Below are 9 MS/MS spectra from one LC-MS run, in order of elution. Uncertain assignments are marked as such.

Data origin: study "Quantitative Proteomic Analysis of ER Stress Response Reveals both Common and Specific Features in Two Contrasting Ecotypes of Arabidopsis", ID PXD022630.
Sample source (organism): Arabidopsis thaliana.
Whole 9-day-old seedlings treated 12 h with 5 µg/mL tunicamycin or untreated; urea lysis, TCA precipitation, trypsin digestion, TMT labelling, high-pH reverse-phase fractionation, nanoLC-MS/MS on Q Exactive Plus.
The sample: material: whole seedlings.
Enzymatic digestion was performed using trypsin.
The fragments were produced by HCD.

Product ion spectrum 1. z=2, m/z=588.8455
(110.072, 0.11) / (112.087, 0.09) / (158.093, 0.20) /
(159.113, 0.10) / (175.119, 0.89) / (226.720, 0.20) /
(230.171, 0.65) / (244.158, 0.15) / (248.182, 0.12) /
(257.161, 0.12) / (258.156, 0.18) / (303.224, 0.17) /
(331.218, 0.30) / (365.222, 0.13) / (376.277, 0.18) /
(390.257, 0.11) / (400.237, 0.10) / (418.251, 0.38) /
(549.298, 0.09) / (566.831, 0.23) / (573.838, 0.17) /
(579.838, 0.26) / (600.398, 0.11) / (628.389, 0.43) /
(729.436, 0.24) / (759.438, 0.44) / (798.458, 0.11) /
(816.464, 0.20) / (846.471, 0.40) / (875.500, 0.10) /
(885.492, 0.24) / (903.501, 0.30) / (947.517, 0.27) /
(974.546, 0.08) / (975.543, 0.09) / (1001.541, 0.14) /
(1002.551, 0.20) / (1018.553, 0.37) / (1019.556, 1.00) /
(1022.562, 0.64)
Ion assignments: 175.119 (y1 +R); 549.298 (y5); 759.438 (y7 +PL); 846.471 (y8 +S); 331.218 (b1 +[+229.1629]-T); 418.251 (b2 +S); 628.389 (b4 +PL); 729.436 (b5 +T); 816.464 (b6 +S); 903.501 (b7 +S); 158.093 (y1-NH3); 257.161 (y2-NH3); 400.237 (b2-H2O); 798.458 (b6-H2O); 885.492 (b7-H2O); 303.224 (a1); 390.257 (a2); 600.398 (a4); 875.500 (a7); 579.838 (prec-H2O++); 112.087 (R-NH3 immonium); 230.171 (intact tag)
Best match: [+229.1629]-TSPLTSSVR (prob. 99%)
Mods: a TMT 6/10/11-plex tag on the N-terminus
Residues the ladder does not order: P3-L4

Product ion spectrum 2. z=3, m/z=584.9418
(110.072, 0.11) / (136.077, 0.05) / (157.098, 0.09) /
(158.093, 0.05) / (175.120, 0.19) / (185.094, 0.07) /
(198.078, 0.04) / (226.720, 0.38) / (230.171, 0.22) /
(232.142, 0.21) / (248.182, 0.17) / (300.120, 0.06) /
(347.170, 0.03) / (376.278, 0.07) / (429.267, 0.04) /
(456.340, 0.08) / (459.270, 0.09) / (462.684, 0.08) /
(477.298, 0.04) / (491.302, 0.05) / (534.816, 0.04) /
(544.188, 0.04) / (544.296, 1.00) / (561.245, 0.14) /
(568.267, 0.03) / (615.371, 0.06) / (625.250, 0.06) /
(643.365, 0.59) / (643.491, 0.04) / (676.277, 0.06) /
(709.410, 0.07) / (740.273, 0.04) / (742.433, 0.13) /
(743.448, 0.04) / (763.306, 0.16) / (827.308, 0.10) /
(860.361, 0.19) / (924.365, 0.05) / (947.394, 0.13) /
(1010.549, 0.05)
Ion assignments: 175.120 (y1 +R); 232.142 (y2 +G); 347.170 (y3 +D); 625.250 (y5 +MM[+15.9949]); 740.273 (y6 +D); 827.308 (y7 +S); 924.365 (y8 +P); 462.684 (y8++); 429.267 (b3 +[+229.1629]-AGA); 544.296 (b4 +D); 643.365 (b5 +V); 742.433 (b6 +V); 158.093 (y1-NH3); 561.245 (y5-CH4SO); 676.277 (y6-CH4SO); 763.306 (y7-CH4SO); 860.361 (y8-CH4SO); 947.394 (y9-CH4SO); 615.371 (a5); 157.098 (internal SP-CO); 185.094 (internal SP); 300.120 (internal PSD); 230.171 (intact tag); 743.448 (b6 13C)
Best match: [+229.1629]-AGADVVSPSDMM[+15.9949]DGR (prob. 55%); else [+229.1629]-AGADVVSPSDM[+15.9949]MDGR (prob. 35%)

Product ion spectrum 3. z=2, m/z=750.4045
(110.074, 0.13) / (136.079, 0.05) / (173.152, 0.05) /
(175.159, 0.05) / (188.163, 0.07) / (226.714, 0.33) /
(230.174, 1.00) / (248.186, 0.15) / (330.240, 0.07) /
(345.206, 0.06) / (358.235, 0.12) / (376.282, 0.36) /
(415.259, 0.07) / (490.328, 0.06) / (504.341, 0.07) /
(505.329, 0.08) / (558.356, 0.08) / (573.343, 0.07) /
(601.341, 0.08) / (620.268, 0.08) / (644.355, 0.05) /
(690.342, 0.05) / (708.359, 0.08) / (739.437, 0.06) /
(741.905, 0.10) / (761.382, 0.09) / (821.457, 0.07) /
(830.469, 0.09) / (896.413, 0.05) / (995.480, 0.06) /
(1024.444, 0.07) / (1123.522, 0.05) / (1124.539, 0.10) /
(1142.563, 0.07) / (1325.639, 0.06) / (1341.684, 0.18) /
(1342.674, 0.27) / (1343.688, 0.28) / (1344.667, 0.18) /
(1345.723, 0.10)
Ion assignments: 376.282 (y1 +K[+229.1629]); 505.329 (y2 +E); 739.437 (y4 +YA); 1142.563 (y7 +GWC[+57.0215]); 358.235 (b1 +[+229.1629]-Q); 415.259 (b2 +G); 601.341 (b3 +W); 761.382 (b4 +C[+57.0215]); 995.480 (b6 +YA); 1124.539 (b7 +E); 558.356 (y3-H2O); 330.240 (a1); 573.343 (a3); 741.905 (prec-NH3++); 136.079 (Y immonium); 230.174 (intact tag)
Best match: [+229.1629]-QGWC[+57.0215]YAEK[+229.1629] (prob. 99%)
Mods: a TMT 6/10/11-plex tag on the N-terminus, carbamidomethylation on C4 and a TMT 6/10/11-plex tag on K8
Residues the ladder does not order: Y5-A6

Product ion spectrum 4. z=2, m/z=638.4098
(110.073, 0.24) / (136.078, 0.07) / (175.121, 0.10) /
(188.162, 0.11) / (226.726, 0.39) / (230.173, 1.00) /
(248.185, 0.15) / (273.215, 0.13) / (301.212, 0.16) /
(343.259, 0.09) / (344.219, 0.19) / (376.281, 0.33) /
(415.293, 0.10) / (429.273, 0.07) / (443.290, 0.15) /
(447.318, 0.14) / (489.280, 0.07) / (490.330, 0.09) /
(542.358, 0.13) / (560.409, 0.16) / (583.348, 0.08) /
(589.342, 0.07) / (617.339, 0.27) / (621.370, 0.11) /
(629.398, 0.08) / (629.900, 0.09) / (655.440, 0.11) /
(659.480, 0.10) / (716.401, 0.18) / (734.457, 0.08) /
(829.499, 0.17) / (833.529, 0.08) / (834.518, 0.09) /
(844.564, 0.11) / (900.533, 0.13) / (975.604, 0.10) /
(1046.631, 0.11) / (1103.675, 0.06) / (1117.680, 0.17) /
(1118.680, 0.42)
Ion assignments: 376.281 (y1 +K[+229.1629]); 447.318 (y2 +A); 560.409 (y3 +L); 659.480 (y4 +V); 844.564 (y6 +GQ); 975.604 (y7 +M); 301.212 (b1 +[+229.1629]-A); 489.280 (b3 +MG); 617.339 (b4 +Q); 716.401 (b5 +V); 829.499 (b6 +L); 900.533 (b7 +A); 273.215 (a1); 589.342 (a4); 629.398 (prec-H2O++); 629.900 (prec-NH3++); 230.173 (intact tag)
Best match: [+229.1629]-AMGQVLAK[+229.1629] (prob. 99%)
Mods: a TMT 6/10/11-plex tag on the N-terminus and a TMT 6/10/11-plex tag on K8
Residues the ladder does not order: none

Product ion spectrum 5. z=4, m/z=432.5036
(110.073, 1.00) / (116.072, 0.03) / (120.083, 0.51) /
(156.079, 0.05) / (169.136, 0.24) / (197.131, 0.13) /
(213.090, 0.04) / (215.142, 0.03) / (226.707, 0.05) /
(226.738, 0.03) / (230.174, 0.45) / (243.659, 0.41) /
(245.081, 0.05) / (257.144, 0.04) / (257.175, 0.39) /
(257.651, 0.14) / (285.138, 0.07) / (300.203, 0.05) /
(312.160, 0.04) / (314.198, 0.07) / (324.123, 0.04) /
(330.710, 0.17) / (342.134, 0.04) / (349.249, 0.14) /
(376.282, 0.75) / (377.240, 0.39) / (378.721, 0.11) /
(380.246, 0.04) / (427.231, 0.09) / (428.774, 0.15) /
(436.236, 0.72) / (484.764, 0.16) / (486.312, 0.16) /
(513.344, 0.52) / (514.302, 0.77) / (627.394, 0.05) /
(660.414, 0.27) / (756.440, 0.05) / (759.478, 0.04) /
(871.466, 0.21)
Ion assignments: 376.282 (y1 +K[+229.1629]); 513.344 (y2 +H); 257.175 (y2++); 660.414 (y3 +F); 330.710 (y3++); 759.478 (y4 +V); 380.246 (y4++); 428.774 (y5++ +P); 377.240 (b1 +[+229.1629]-F); 514.302 (b2 +H); 627.394 (b3 +I); 314.198 (b3++); 756.440 (b4 +E); 378.721 (b4++); 871.466 (b5 +D); 436.236 (b5++); 484.764 (b6++ +P); 427.231 (b5-H2O++); 349.249 (a1); 486.312 (a2); 169.136 (internal PV-CO); 197.131 (internal PV); 213.090 (internal DP); 245.081 (internal ED); 257.144 (internal FH-CO); 285.138 (internal FH); 312.160 (internal DPV); 324.123 (internal EDP-H2O); 342.134 (internal EDP); 110.073 (H immonium); 120.083 (F immonium); 230.174 (intact tag)
Best match: [+229.1629]-FHIEDPVFHK[+229.1629] (prob. 99%)
Mods: a TMT 6/10/11-plex tag on the N-terminus and a TMT 6/10/11-plex tag on K10
Residues the ladder does not order: none

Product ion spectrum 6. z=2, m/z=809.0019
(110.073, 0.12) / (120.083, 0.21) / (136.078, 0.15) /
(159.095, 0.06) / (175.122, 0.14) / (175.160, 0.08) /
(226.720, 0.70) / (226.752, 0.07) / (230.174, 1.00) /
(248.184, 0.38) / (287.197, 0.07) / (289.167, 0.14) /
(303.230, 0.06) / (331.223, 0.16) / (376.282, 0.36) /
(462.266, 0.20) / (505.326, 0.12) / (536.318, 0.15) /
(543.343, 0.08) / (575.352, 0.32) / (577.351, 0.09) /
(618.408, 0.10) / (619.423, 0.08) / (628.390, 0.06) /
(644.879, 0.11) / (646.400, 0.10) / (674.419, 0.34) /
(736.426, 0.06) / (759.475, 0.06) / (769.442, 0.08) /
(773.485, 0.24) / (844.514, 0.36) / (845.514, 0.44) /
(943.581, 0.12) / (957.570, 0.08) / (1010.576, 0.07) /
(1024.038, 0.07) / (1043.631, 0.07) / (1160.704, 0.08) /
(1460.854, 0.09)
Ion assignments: 376.282 (y1 +K[+229.1629]); 505.326 (y2 +E); 618.408 (y3 +L); 844.514 (y5 +PE); 943.581 (y6 +V); 331.223 (b1 +[+229.1629]-T); 462.266 (b2 +M); 575.352 (b3 +L); 674.419 (b4 +V); 773.485 (b5 +V); 303.230 (a1); 230.174 (intact tag)
Best match: [+229.1629]-TMLVVPELEK[+229.1629] (prob. 99%)
Mods: a TMT 6/10/11-plex tag on the N-terminus and a TMT 6/10/11-plex tag on K10
Residues the ladder does not order: P6-E7

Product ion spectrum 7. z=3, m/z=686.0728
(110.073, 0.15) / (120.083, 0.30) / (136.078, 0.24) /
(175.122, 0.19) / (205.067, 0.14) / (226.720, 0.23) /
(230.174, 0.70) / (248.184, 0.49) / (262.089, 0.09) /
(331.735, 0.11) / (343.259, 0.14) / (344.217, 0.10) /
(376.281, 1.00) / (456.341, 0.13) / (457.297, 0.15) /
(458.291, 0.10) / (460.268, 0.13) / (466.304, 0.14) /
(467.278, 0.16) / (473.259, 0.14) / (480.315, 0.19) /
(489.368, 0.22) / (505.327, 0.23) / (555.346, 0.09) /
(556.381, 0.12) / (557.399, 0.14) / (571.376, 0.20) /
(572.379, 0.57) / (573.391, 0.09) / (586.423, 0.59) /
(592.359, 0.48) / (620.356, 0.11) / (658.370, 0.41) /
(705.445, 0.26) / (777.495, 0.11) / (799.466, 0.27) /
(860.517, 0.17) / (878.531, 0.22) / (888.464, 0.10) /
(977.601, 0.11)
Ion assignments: 376.281 (y1 +K[+229.1629]); 505.327 (y2 +E); 592.359 (y3 +S); 705.445 (y4 +L); 343.259 (b1 +[+229.1629]-L); 456.341 (b2 +I); 557.399 (b3 +T); 878.531 (b6 +YGT); 977.601 (b7 +V); 344.217 (y4-H2O++); 860.517 (b6-H2O); 262.089 (internal M[+15.9949]GG); 136.078 (Y immonium); 230.174 (intact tag)
Best match: [+229.1629]-LITYGTVM[+15.9949]GGLLSEK[+229.1629] (prob. 99%)
Mods: a TMT 6/10/11-plex tag on the N-terminus, oxidation on M8 and a TMT 6/10/11-plex tag on K15
Residues the ladder does not order: Y4-T6, M8-L11

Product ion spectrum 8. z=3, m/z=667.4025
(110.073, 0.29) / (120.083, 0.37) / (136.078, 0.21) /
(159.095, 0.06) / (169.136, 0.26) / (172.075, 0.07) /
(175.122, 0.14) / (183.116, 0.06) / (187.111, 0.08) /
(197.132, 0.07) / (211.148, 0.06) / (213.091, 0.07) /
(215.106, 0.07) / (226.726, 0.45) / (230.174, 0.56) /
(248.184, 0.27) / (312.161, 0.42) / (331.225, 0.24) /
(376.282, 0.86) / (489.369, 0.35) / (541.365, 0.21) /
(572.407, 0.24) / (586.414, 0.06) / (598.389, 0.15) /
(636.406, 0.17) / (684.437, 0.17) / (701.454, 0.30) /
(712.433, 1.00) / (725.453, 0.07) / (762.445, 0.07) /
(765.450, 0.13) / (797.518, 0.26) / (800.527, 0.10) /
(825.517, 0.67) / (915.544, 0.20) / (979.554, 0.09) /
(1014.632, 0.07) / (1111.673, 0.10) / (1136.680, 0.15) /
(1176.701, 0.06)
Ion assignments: 376.282 (y1 +K[+229.1629]); 489.369 (y2 +I); 636.406 (y3 +M[+15.9949]); 765.450 (y4 +E); 979.554 (y6 +DV); 331.225 (b1 +[+229.1629]-T); 541.365 (b3 +PI); 598.389 (b4 +G); 712.433 (b5 +N); 825.517 (b6 +L); 1136.680 (b9 +PVD); 572.407 (y3-CH4SO); 701.454 (y4-CH4SO); 800.527 (y5-CH4SO); 915.544 (y6-CH4SO); 1014.632 (y7-CH4SO); 1111.673 (y8-CH4SO); 684.437 (a5); 797.518 (a6); 169.136 (internal PV-CO); 172.075 (internal GN); 187.111 (internal VD-CO); 197.132 (internal PV); 211.148 (internal PI); 215.106 (internal VD); 312.161 (internal PVD); 230.174 (intact tag)
Best match: [+229.1629]-TPIGNLPVDVEM[+15.9949]IK[+229.1629] (prob. 99%)
Mods: a TMT 6/10/11-plex tag on the N-terminus, oxidation on M12 and a TMT 6/10/11-plex tag on K14
Residues the ladder does not order: P2-I3, P7-V8

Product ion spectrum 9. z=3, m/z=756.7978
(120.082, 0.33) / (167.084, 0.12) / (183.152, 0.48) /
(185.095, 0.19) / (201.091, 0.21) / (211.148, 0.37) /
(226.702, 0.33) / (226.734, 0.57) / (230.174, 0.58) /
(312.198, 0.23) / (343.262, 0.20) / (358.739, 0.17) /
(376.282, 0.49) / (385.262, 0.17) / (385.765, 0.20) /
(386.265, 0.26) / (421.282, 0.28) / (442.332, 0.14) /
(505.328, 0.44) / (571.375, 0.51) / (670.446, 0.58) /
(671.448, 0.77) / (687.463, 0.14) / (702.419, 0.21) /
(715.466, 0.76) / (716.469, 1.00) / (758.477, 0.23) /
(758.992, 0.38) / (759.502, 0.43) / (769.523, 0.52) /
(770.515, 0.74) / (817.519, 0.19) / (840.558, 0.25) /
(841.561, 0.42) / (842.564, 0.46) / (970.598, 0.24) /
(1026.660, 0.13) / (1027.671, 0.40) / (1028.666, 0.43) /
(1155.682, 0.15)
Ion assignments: 376.282 (y1 +K[+229.1629]); 505.328 (y2 +E); 715.466 (y4 +PI); 1026.660 (y7 +PLT); 343.262 (b1 +[+229.1629]-I); 442.332 (b2 +V); 571.375 (b3 +E); 670.446 (b4 +V); 769.523 (b5 +V); 840.558 (b6 +A); 312.198 (internal PLT); 230.174 (intact tag)
Best match: [+229.1629]-IVEVVAETTAPLTPIEK[+229.1629] (prob. 99%)
Mods: a TMT 6/10/11-plex tag on the N-terminus and a TMT 6/10/11-plex tag on K17
Residues the ladder does not order: E7-A10, P11-T13, P14-I15